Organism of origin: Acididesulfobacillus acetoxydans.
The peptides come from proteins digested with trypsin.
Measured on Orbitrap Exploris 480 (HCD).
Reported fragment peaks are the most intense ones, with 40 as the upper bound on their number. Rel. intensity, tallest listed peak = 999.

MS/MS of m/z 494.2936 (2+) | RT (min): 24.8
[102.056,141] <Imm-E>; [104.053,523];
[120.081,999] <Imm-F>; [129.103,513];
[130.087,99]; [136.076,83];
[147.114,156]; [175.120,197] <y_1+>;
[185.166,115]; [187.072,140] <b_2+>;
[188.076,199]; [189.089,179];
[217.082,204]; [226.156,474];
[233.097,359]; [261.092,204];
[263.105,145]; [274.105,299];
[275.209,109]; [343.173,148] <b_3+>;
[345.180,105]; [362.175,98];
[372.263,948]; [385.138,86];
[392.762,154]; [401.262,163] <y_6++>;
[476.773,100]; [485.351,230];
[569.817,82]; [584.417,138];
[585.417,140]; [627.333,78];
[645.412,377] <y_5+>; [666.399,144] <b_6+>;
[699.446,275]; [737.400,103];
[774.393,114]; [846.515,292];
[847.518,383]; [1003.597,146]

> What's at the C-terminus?
Arginine (R).

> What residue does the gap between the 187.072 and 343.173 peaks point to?
Gap: 156.101 | Match: arginine (R) | Residue mass: 156.101

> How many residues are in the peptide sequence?
Its length is 8 residues.

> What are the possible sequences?
1) GERPLLFR 95%

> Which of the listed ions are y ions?
y1, y5 and y6.